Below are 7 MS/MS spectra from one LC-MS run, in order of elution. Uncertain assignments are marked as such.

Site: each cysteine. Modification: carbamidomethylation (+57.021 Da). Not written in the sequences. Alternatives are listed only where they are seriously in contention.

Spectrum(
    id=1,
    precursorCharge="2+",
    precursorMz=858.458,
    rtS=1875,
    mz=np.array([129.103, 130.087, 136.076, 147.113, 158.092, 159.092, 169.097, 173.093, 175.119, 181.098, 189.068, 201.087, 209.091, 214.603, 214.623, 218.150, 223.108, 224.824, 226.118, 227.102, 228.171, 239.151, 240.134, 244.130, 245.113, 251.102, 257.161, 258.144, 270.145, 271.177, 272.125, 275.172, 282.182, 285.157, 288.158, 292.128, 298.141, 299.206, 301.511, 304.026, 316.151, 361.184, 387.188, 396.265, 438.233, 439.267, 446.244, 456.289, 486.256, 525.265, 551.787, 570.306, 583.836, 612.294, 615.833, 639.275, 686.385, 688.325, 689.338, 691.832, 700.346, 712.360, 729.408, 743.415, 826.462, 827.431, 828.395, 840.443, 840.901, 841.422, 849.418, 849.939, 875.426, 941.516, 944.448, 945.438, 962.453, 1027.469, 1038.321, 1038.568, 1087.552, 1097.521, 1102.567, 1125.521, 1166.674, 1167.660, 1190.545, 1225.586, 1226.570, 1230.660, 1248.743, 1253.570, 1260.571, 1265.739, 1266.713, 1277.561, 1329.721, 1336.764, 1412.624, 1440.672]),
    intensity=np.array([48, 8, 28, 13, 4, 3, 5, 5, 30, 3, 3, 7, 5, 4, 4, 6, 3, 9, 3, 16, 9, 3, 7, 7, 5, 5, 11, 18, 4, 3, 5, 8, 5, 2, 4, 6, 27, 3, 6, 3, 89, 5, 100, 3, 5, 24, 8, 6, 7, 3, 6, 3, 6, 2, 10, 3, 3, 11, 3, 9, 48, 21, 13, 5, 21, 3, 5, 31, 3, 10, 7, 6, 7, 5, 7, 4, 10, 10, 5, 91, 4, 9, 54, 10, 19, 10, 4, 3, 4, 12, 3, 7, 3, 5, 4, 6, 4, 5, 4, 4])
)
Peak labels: 175.119 -> y_1 | 1102.567 -> y_10 | 551.787 -> y_10++ | 1230.660 -> y_11 | 615.833 -> y_11++ | 1329.721 -> y_12 | 245.113 -> b_2 | 316.151 -> b_3 | 387.188 -> b_4 | 486.256 -> b_5 | 158.092 -> y_1-NH3 | 941.516 -> y_9-CH4SO | 1038.568 -> y_10-CH4SO | 583.836 -> y_11-CH4SO++ | 1265.739 -> y_12-CH4SO | 1336.764 -> y_13-CH4SO | 227.102 -> b_2-H2O | 298.141 -> b_3-H2O | 288.158 -> a_3 | 826.462 -> precursor-CH4SO++ | 849.939 -> precursor-NH3++ | 226.118 -> internal TAA-H2O | 244.130 -> internal TAA | 270.145 -> internal PAT | 299.206 -> internal AVK
Candidates, best first:
  (+42.01)-TTAAVKPATM(+15.99)AQALQR	0.90
Matched intensity: 46%; Backbone bonds with an ion: 6 of 15; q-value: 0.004
Probably co-isolated: AEDPRETLDYSYQK, 2+, precursor 857.90. Ions: 147.113 -> y_1 | 201.087 -> b_2 | 275.172 -> y_2 | 438.233 -> y_3 | 525.265 -> y_4 | 688.325 -> y_5 | 1027.469 -> b_9 | 1277.561 -> b_11

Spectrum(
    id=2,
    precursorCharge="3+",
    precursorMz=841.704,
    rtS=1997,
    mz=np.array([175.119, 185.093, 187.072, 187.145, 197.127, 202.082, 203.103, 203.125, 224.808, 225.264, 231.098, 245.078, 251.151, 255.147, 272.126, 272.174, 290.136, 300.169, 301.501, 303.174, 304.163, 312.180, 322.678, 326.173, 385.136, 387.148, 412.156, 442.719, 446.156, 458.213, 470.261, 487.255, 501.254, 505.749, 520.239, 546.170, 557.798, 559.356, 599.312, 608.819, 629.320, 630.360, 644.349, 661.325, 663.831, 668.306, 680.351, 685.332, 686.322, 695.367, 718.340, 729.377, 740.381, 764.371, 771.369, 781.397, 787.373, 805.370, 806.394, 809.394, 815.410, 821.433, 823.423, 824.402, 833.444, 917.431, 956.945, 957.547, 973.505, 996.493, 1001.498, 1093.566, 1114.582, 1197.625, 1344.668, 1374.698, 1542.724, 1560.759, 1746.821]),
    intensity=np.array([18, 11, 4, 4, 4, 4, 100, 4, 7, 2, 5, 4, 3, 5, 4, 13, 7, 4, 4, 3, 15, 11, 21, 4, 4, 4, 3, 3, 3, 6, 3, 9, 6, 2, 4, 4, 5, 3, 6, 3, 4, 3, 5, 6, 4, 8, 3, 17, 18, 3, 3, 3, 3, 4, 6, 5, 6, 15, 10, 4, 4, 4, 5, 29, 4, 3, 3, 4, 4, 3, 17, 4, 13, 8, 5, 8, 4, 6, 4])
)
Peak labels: 203.103 -> y_2 | 290.136 -> y_3 | 300.169 -> b_2 | 661.325 -> b_5 | 718.340 -> b_6 | 805.370 -> b_7 | 1001.498 -> b_9 | 501.254 -> b_9++ | 1114.582 -> b_10 | 557.798 -> b_10++ | 1344.668 -> b_12 | 1560.759 -> b_14 | 809.394 -> b_15++ | 1746.821 -> b_16 | 185.093 -> y_2-H2O | 272.126 -> y_3-H2O | 387.148 -> y_4-NH3 | 787.373 -> b_7-H2O | 442.719 -> b_8-H2O++ | 1197.625 -> b_11-H2O | 599.312 -> b_11-H2O++ | 663.831 -> b_12-H2O++ | 1542.724 -> b_14-H2O | 272.174 -> a_2 | 973.505 -> a_9 | 187.072 -> internal GE | 197.127 -> internal PV | 202.082 -> internal NS | 231.098 -> internal TE | 245.078 -> internal ED | 446.156 -> internal DENS
Candidates, best first:
  IWSHHGSPVLTETDGEEDENSPS	0.99
Matched intensity: 48%; Backbone bonds with an ion: 12 of 22; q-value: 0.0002

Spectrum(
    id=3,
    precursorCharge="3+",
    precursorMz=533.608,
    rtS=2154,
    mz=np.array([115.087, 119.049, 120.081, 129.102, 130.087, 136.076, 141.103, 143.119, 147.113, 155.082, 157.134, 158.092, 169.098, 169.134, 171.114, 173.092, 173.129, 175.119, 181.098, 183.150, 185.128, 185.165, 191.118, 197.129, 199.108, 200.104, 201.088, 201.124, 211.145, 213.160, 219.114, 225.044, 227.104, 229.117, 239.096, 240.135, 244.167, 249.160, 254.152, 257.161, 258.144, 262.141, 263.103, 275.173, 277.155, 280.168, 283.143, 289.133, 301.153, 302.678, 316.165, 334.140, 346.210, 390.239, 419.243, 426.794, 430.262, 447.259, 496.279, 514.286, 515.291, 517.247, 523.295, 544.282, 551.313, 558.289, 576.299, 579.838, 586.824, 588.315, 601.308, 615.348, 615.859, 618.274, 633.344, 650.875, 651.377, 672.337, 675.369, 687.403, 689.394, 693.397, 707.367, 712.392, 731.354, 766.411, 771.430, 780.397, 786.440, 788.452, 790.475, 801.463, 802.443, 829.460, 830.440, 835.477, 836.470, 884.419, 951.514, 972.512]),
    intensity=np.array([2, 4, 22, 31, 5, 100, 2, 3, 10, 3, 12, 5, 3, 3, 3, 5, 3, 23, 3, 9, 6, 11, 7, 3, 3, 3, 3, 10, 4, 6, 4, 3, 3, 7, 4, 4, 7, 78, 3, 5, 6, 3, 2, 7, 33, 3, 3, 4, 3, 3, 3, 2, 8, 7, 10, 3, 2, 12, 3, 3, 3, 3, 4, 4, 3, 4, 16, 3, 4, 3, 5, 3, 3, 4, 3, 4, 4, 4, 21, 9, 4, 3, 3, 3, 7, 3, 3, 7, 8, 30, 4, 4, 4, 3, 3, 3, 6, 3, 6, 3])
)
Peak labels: 147.113 -> y_1 | 262.141 -> y_2 | 390.239 -> y_3 | 687.403 -> y_6 | 277.155 -> b_2 | 129.102 -> y_1-H2O | 130.087 -> y_1-NH3 | 972.512 -> y_9-NH3 | 249.160 -> a_2 | 334.140 -> internal AFD | 120.081 -> F immonium | 136.076 -> Y immonium
Candidates, best first:
  YLAFDTSNPTVKDK	0.90
Matched intensity: 40%; Backbone bonds with an ion: 5 of 13; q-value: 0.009
Probably co-isolated: LYLVETAQK, 2+, precursor 532.81. Ions: 275.173 -> y_2 | 346.210 -> y_3 | 447.259 -> y_4 | 576.299 -> y_5 | 675.369 -> y_6 | 788.452 -> y_7 | 951.514 -> y_8

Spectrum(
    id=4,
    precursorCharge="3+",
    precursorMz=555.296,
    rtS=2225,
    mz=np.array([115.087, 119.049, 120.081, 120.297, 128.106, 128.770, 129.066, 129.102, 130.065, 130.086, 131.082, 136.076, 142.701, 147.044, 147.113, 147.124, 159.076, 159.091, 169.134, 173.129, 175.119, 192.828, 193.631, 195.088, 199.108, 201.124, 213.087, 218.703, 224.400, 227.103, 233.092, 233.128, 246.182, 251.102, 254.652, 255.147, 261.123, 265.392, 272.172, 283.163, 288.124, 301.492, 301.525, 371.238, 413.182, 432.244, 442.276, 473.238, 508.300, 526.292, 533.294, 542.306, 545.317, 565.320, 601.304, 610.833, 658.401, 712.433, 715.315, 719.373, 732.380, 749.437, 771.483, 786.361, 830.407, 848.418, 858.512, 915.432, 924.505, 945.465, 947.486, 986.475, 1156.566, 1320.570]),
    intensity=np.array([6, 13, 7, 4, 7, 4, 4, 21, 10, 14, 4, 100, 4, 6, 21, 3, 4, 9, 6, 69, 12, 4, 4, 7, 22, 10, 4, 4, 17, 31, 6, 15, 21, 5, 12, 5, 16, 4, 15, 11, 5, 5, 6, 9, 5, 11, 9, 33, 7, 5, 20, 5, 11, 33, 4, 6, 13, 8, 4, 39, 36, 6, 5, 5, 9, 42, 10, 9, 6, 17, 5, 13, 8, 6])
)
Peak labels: 175.119 -> y_1 | 272.172 -> y_2 | 371.238 -> y_3 | 508.300 -> y_4 | 254.652 -> y_4++ | 565.320 -> y_5 | 283.163 -> y_5++ | 749.437 -> y_7 | 610.833 -> y_10++ | 732.380 -> y_12++ | 201.124 -> b_2 | 915.432 -> b_7 | 986.475 -> b_8 | 1156.566 -> b_10 | 255.147 -> y_2-NH3 | 173.129 -> a_2 | 159.091 -> W immonium
Candidates, best first:
  SINERWEAIGHVPR	0.50
  SLNERWEAIGHVPR	0.50
These differ only by I and L, which have the same mass.

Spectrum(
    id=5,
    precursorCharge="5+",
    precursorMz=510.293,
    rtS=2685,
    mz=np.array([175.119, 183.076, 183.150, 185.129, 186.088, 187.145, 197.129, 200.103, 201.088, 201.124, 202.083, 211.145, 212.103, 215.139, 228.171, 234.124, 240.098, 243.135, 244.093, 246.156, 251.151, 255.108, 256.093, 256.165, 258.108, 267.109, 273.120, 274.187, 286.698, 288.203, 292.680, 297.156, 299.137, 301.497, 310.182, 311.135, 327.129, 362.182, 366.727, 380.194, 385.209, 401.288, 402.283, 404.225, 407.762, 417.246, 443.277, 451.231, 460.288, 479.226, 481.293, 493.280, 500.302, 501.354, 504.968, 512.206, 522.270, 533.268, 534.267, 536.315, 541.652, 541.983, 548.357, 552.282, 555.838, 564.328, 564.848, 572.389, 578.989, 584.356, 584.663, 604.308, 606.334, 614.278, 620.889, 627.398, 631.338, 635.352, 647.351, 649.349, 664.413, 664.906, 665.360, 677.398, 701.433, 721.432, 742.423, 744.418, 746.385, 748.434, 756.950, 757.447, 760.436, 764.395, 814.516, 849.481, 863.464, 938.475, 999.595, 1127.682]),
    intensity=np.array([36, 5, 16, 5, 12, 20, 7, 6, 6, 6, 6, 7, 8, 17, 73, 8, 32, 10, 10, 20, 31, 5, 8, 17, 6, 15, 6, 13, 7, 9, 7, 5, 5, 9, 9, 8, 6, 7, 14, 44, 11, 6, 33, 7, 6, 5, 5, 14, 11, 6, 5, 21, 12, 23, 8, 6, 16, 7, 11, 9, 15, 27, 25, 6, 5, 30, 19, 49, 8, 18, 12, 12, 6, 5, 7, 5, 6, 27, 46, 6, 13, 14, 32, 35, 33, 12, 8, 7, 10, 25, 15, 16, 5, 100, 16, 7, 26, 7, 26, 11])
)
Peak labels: 175.119 -> y_1 | 274.187 -> y_2 | 402.283 -> y_3 | 501.354 -> y_4 | 572.389 -> y_5 | 286.698 -> y_5++ | 701.433 -> y_6 | 814.516 -> y_7 | 407.762 -> y_7++ | 999.595 -> y_9 | 500.302 -> y_9++ | 1127.682 -> y_10 | 620.889 -> y_11++ | 664.413 -> y_12++ | 443.277 -> y_12+++ | 721.432 -> y_13++ | 481.293 -> y_13+++ | 756.950 -> y_14++ | 504.968 -> y_14+++ | 251.151 -> b_2 | 380.194 -> b_3 | 493.280 -> b_4 | 665.360 -> b_6 | 555.838 -> y_10-NH3++ | 748.434 -> y_14-NH3++ | 362.182 -> b_3-H2O | 647.351 -> b_6-H2O | 760.436 -> b_7-H2O | 255.108 -> internal ANS-H2O | 273.120 -> internal ANS | 451.231 -> internal HEIA | 757.447 -> y_14++ iso1
Candidates, best first:
  IHEIATIEQANSIKGQLEAVKVR	0.99
Matched intensity: 39%; Backbone bonds with an ion: 17 of 22; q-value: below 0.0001
Probably co-isolated: GDTAEFLLR, 2+, precursor 511.27. Ions: 288.203 -> y_2 | 401.288 -> y_3 | 548.357 -> y_4 | 677.398 -> y_5 | 849.481 -> y_7

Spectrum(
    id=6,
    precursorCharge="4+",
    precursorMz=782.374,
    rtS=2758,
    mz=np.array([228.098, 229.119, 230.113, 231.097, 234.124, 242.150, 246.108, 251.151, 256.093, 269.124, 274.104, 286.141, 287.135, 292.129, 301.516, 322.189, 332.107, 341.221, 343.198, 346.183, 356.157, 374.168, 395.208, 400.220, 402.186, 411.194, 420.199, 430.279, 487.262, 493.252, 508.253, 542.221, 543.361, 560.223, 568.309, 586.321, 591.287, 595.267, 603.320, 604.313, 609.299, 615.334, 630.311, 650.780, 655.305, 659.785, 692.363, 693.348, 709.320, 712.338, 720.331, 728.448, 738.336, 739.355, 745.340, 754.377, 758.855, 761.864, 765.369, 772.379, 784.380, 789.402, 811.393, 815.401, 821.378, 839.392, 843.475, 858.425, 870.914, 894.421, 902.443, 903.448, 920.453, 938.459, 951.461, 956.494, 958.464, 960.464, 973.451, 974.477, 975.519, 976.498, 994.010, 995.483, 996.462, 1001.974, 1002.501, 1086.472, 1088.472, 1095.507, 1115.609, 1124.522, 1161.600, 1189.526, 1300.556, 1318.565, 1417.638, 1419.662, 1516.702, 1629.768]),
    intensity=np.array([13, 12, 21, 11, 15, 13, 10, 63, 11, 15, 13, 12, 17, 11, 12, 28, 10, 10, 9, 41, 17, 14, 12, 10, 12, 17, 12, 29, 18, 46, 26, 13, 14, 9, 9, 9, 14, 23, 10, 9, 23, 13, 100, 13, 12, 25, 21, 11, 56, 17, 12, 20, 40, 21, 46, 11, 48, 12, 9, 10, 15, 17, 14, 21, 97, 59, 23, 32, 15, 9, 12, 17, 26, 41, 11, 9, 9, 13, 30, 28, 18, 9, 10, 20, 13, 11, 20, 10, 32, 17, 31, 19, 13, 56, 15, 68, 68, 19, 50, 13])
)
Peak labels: 346.183 -> y_3 | 493.252 -> y_4 | 630.311 -> y_5 | 745.340 -> y_6 | 858.425 -> y_7 | 973.451 -> y_8 | 1088.472 -> y_9 | 1189.526 -> y_10 | 595.267 -> y_10++ | 1318.565 -> y_11 | 659.785 -> y_11++ | 1417.638 -> y_12 | 709.320 -> y_12++ | 1516.702 -> y_13 | 758.855 -> y_13++ | 815.401 -> y_14++ | 958.464 -> y_17++ | 1001.974 -> y_18++ | 251.151 -> b_2 | 322.189 -> b_3 | 508.253 -> b_5 | 609.299 -> b_6 | 738.336 -> b_7 | 839.392 -> b_8 | 420.199 -> b_8++ | 938.459 -> b_9 | 995.483 -> b_10 | 1124.522 -> b_11 | 1419.662 -> b_27++ | 1300.556 -> y_11-H2O | 650.780 -> y_11-H2O++ | 870.914 -> y_15-NH3++ | 591.287 -> b_6-H2O | 720.331 -> b_7-H2O | 821.378 -> b_8-H2O | 411.194 -> b_8-H2O++ | 920.453 -> b_9-H2O | 960.464 -> b_19-H2O++ | 811.393 -> a_8 | 228.098 -> internal SGT-H2O | 229.119 -> internal VE | 230.113 -> internal TQ | 231.097 -> internal ET | 242.150 -> internal QI | 246.108 -> internal SGT | 256.093 -> internal GES-H2O | 269.124 -> internal GTQ-H2O | 274.104 -> internal GES | 286.141 -> internal VGE | 287.135 -> internal GTQ | 332.107 -> internal TDD | 341.221 -> internal QIV | 343.198 -> internal TQI | 374.168 -> internal SGTQ | 400.220 -> internal GTQI
Candidates, best first:
  LHAGETETVGESGTQIVVETDDIDHFGNR	0.99
Matched intensity: 70%; Backbone bonds with an ion: 23 of 28; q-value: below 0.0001

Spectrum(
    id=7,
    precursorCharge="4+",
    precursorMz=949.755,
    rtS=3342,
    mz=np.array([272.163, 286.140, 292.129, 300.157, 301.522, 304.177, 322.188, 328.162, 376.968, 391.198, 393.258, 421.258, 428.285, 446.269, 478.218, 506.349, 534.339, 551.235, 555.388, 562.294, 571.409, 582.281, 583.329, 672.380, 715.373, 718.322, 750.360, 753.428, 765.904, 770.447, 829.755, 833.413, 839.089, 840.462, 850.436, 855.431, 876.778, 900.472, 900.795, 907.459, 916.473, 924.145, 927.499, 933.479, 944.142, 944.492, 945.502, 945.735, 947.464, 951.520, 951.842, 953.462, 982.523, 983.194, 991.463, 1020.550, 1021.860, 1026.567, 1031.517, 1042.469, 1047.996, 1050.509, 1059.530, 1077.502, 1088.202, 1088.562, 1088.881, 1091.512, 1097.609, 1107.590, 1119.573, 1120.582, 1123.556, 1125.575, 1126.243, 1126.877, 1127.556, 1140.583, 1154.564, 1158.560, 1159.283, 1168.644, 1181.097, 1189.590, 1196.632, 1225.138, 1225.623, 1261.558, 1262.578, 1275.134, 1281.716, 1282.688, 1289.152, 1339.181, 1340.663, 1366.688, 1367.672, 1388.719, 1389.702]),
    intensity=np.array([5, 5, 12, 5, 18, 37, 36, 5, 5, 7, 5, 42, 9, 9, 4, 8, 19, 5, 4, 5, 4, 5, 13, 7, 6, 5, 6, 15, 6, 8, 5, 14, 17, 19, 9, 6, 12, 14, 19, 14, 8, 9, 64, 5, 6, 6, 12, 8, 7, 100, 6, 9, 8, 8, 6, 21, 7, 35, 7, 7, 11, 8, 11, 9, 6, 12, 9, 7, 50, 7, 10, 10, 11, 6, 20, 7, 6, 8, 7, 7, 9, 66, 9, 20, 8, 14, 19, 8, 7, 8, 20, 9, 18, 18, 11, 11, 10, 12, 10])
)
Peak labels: 446.269 -> y_4 | 583.329 -> y_5 | 753.428 -> y_7 | 840.462 -> y_8 | 927.499 -> y_9 | 1026.567 -> y_10 | 1097.609 -> y_11 | 1168.644 -> y_12 | 1281.716 -> y_13 | 1181.097 -> y_23++ | 1339.181 -> y_27++ | 1388.719 -> y_28++ | 1088.202 -> y_33+++ | 1196.632 -> y_36+++ | 322.188 -> b_3 | 421.258 -> b_4 | 534.339 -> b_5 | 850.436 -> b_8 | 907.459 -> b_9 | 1020.550 -> b_10 | 1189.590 -> b_24++ | 839.089 -> b_25+++ | 876.778 -> b_26+++ | 900.472 -> b_27+++ | 924.145 -> b_28+++ | 765.904 -> y_15-NH3++ | 304.177 -> b_3-H2O | 833.413 -> b_8-NH3 | 393.258 -> a_4 | 945.502 -> precursor-NH3++++ | 286.140 -> internal DGL
Candidates, best first:
  HALVLSNDGLVTGASTGLAREDAEHLAAVSSGLHSLAR	0.99
Matched intensity: 49%; Backbone bonds with an ion: 19 of 37; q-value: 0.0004

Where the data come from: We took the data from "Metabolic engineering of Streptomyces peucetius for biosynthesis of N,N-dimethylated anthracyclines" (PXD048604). The material is from Streptomyces peucetius subsp. caesius. Digest: trypsin. Peptides were fragmented with HCD and the spectra were recorded on Q Exactive HF.